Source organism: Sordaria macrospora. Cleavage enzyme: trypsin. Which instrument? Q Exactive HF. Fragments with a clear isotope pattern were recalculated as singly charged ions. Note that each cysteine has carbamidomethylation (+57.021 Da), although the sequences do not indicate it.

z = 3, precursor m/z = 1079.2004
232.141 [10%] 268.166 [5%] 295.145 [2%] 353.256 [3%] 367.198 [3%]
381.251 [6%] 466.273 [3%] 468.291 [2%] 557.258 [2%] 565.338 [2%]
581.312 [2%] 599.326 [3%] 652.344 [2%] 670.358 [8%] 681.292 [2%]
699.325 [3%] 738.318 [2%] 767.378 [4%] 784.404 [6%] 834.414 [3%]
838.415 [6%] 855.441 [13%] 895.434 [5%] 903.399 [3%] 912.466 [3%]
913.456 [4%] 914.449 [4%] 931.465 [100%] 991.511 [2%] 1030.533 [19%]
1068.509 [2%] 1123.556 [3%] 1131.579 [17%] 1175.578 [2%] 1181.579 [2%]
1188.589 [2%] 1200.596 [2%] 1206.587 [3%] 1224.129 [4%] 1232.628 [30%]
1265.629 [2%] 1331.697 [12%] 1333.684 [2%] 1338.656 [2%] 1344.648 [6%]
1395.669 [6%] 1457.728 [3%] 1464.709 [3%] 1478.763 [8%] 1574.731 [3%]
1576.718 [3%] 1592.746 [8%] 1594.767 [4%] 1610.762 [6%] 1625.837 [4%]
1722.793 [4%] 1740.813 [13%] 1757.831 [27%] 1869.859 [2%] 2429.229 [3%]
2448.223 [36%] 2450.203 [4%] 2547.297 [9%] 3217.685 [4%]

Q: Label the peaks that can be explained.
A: 232.14 y2, 834.41 y7, 931.47 y8, 1030.53 y9, 1131.58 y10, 1232.63 y11, 1331.70 y12, 1478.76 y13, 1625.84 y14, 268.17 b3, 381.25 b4, 599.33 b6, 670.36 b7, 784.40 b8, 855.44 b9, 912.47 b10, 1123.56 b12, 1338.66 b14, 1395.67 b15, 1610.76 b17, 1757.83 b18, 913.46 y8-H2O, 581.31 b6-H2O, 652.34 b7-H2O, 767.38 b8-NH3, 838.42 b9-NH3, 895.43 b10-NH3, 991.51 b11-H2O, 1206.59 b13-H2O, 1592.75 b17-H2O, 1740.81 b18-NH3, 353.26 a4, 295.15 int FF

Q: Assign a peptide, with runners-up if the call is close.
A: PGLLSMANAGPNTNGSQFFVTTVPTSWLDGR [99%]

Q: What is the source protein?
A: Peptidyl-prolyl cis-trans isomerase (SMACR_01404, A0A8S8ZUD7), residues 150 to 180.